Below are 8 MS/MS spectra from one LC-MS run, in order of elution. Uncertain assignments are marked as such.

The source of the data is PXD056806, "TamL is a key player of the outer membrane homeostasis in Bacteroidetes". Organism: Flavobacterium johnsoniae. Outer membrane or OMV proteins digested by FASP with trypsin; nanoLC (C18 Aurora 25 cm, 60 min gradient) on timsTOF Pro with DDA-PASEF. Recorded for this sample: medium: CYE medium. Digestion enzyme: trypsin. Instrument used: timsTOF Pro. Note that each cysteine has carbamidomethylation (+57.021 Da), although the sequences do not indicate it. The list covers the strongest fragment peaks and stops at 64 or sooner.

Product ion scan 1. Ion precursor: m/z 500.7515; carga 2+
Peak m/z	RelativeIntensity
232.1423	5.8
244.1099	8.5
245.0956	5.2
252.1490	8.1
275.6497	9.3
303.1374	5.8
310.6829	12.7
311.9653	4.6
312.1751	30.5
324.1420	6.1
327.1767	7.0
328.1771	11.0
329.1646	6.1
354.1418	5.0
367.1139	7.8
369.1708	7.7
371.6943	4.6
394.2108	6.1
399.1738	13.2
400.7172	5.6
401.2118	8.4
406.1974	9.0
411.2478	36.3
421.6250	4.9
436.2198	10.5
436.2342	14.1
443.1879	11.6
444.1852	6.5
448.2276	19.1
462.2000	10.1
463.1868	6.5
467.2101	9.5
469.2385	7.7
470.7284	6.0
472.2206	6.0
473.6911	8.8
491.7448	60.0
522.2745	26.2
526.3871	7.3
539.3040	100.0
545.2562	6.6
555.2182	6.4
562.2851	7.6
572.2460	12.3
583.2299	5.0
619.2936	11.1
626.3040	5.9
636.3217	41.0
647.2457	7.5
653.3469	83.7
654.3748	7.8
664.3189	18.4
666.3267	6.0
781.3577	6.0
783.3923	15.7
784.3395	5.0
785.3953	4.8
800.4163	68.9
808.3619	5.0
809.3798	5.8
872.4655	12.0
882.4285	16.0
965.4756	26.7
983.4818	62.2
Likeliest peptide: EAFNQVHR (0.99)
Observed mass: 999.488 Da
Annotation: y2 at 312.1751; y5^2 at 327.1767; y6^2 at 400.7172; y3 at 411.2478; y7^2 at 436.2342; b4-18 at 444.1852; b4 at 462.2000; parent-18^2 at 491.7448; y4-17 at 522.2745; y4 at 539.3040; b5-18 at 572.2460; y5-17 at 636.3217; y5 at 653.3469; y6-17 at 783.3923; y6 at 800.4163; b7-18 at 808.3619

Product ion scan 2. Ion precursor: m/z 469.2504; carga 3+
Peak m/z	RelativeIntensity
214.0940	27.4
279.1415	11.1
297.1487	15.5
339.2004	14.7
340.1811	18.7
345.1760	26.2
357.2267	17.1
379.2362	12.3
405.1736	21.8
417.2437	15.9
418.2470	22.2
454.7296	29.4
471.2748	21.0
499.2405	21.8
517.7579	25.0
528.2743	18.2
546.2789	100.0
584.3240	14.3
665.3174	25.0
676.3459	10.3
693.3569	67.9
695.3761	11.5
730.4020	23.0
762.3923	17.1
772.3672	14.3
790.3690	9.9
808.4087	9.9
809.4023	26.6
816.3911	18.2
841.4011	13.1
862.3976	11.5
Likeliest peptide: KDLNKNFEELR (0.90)
Observed mass: 1404.729 Da
Annotation: b3-18 at 339.2004; b3-17 at 340.1811; y3 at 417.2437; y4-18 at 528.2743; y4 at 546.2789; y5 at 693.3569; b6-18 at 695.3761; y6-17 at 790.3690

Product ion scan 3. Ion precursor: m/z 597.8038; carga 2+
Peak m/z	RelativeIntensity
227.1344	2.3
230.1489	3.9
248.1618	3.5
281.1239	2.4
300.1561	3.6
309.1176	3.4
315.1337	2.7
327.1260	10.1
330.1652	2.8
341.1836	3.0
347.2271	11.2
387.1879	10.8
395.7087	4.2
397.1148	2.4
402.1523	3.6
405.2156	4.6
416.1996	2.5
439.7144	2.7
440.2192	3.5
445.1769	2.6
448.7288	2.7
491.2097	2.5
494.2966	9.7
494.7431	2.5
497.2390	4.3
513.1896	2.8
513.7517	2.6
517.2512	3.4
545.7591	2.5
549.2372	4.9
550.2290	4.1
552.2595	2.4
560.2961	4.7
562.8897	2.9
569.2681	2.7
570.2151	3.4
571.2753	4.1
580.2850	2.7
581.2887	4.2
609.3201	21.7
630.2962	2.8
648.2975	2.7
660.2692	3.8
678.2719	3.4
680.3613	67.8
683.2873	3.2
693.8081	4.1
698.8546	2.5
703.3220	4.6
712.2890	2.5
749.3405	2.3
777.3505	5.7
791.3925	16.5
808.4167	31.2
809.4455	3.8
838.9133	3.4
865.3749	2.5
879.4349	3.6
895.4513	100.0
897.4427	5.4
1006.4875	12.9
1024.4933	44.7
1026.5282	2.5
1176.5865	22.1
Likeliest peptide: GLESQADFVTK (0.99)
Observed mass: 1193.593 Da
Annotation: y2-18 at 230.1489; y2 at 248.1618; b3 at 300.1561; int(LES) at 330.1652; y3 at 347.2271; b4 at 387.1879; y7-18^2 at 395.7087; y8-17^2 at 439.7144; y4 at 494.2966; b5-18 at 497.2390; y10-18^2 at 560.2961; y5 at 609.3201; y6 at 680.3613; b7-18 at 683.2873; y7-17 at 791.3925; y7 at 808.4167; y8 at 895.4513; y9-18 at 1006.4875; y9 at 1024.4933

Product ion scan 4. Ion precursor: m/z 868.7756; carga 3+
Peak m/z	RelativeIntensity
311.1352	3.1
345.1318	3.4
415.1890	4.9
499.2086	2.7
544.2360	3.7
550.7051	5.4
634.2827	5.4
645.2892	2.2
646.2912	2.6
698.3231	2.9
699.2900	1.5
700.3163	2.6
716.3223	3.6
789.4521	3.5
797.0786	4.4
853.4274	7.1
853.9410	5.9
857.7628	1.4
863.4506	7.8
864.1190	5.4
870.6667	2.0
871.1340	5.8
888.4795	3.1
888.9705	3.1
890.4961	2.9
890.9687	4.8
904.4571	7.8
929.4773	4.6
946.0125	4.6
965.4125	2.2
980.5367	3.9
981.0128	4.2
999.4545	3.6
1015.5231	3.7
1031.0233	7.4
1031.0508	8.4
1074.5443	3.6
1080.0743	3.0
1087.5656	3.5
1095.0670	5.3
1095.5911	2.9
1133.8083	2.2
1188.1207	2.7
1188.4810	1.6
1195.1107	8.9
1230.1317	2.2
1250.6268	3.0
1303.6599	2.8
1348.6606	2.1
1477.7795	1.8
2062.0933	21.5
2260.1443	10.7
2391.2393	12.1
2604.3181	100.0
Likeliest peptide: SQEAQTALADLKDNSAATEKINASK (0.90)
Observed mass: 2603.305 Da
Annotation: b5 at 544.2360; b6 at 645.2892; b7-18 at 698.3231; b7-17 at 699.2900; b7 at 716.3223; y7 at 789.4521; y23^3 at 797.0786; y8 at 890.4961; y19^2 at 980.5367; y10-17 at 1015.5231; y20^2 at 1031.0508; y21^2 at 1095.0670; y23^2 at 1195.1107; y24-17^2 at 1250.6268; y13 at 1348.6606; y22 at 2260.1443; parent at 2604.3181

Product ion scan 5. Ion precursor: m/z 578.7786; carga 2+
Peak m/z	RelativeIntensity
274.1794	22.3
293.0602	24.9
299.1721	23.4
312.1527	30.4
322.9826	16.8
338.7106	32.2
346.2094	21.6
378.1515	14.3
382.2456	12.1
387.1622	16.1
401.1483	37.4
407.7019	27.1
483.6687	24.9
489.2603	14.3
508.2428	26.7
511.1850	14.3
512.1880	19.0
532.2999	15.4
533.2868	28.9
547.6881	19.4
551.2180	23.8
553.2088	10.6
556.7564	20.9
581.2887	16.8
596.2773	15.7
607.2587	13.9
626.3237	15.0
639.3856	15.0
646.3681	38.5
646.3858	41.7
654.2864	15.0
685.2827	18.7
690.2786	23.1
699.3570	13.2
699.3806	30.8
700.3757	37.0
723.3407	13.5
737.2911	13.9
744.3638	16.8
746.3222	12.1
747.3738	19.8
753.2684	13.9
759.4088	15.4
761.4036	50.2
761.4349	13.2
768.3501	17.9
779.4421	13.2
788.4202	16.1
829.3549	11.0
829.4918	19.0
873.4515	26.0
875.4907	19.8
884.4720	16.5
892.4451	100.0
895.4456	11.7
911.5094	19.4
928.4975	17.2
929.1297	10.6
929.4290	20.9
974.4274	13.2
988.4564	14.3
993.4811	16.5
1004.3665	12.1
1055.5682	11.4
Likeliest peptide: YTMDITVDAK (0.99)
Observed mass: 1155.543 Da
Annotation: b3-18 at 378.1515; b4 at 511.1850; y5 at 533.2868; y6 at 646.3858; y7-17 at 744.3638; y7 at 761.4036; y8 at 892.4451; y9 at 993.4811

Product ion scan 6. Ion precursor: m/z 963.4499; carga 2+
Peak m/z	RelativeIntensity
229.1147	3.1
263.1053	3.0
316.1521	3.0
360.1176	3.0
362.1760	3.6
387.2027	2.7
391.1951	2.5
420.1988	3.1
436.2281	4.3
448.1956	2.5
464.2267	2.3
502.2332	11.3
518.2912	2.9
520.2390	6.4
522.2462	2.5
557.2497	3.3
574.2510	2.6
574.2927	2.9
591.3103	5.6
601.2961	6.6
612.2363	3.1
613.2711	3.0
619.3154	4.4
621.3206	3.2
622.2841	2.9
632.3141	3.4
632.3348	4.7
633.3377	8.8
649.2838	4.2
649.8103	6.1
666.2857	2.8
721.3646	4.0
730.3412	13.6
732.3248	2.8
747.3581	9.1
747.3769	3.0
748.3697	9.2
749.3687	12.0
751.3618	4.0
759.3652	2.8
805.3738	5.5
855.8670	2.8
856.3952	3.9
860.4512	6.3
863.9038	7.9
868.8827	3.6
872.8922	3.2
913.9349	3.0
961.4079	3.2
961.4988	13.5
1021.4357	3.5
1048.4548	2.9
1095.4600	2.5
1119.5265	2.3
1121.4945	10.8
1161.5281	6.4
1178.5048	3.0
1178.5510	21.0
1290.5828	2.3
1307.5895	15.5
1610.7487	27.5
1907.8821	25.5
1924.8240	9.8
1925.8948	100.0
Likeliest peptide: TVDFGVEGCTLDNGNTVK (0.99)
Observed mass: 1924.885 Da
Annotation: b3 at 316.1521; b5-18 at 502.2332; y5 at 518.2912; b5 at 520.2390; a6 at 591.3103; b6-18 at 601.2961; b6 at 619.3154; y6 at 632.3348; b7-18 at 730.3412; y7 at 747.3581; b8 at 805.3738; y8 at 860.4512; y9 at 961.4988; b10-18 at 1048.4548; b11-18 at 1161.5281; y11 at 1178.5510; y12-17 at 1290.5828; y12 at 1307.5895; y15 at 1610.7487; parent at 1925.8948

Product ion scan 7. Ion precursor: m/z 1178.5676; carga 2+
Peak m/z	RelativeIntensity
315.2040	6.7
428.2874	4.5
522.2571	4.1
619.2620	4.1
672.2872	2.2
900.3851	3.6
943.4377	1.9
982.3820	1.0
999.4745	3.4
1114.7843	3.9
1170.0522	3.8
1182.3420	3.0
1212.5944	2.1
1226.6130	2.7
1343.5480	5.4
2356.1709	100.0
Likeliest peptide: LINEDGEEVMLDAPTGDELPAK (0.60); something else (0.40)
Observed mass: 2355.121 Da
Annotation: y3 at 315.2040; y4 at 428.2874; b8 at 900.3851; b9 at 999.4745; parent-17^2 at 1170.0522; y12 at 1226.6130

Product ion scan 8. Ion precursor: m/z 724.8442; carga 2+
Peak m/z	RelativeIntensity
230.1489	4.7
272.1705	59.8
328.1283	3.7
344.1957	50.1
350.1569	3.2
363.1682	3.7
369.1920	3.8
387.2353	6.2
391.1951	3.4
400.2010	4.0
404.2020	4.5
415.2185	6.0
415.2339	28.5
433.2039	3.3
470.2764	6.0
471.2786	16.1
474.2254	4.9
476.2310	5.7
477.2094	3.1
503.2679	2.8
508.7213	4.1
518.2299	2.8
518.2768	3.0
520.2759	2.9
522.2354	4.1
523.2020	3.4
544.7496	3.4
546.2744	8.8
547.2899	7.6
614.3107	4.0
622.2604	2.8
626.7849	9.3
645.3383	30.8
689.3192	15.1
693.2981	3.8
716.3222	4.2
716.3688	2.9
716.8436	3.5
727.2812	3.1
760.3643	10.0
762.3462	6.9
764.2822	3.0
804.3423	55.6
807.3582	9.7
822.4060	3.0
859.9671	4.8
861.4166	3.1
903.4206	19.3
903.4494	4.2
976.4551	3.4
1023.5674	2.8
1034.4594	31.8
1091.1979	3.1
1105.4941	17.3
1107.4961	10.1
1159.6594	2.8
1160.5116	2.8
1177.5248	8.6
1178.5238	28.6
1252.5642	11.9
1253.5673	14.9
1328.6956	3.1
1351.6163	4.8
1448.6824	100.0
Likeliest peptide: TNKEDTIGYHDR (0.90)
Observed mass: 1447.674 Da
Annotation: b3 at 344.1957; b6 at 689.3192; parent-17^2 at 716.3222; y6 at 760.3643; y7 at 861.4166; y8 at 976.4551; y9 at 1105.4941; parent at 1448.6824